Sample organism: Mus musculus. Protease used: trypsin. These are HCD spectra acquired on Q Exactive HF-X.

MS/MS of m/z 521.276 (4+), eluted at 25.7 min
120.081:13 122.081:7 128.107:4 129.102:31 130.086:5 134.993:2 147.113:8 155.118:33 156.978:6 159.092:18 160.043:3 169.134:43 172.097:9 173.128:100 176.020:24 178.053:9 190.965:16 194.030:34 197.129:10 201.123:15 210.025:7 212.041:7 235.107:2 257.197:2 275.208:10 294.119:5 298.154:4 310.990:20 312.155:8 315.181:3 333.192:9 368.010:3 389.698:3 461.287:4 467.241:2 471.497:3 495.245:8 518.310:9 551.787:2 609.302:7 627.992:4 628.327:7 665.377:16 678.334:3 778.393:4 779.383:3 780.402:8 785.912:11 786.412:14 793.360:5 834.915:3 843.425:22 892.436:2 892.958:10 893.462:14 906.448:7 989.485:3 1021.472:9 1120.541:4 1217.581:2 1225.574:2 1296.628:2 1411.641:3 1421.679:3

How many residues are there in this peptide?
The peptide has 17 residues.

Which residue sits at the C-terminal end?
Lysine (K).

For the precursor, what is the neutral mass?
Using (m/z − 1.00728) × 4, the mass is 2081.075 Da.

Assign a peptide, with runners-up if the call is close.
SLPVDFRYPNLDFGWKK, 0.99

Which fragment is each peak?
120.081 → imm(F)
129.102 → y1-H2O
130.086 → y1-NH3
147.113 → y1
159.092 → imm(W)
173.128 → a2
201.123 → b2
257.197 → y2-H2O
275.208 → y2
312.155 → internal-PVD
333.192 → y5(2+)
461.287 → y3
467.241 → internal-FRY
518.310 → y4
627.992 → y15(3+)
628.327 → y15(3+)+i
665.377 → y5
778.393 → internal-PVDFRY
780.402 → y6
785.912 → y12(2+)
786.412 → y12(2+)+i
834.915 → y13-NH3(2+)
843.425 → y13(2+)
892.958 → y14(2+)
893.462 → y14(2+)+i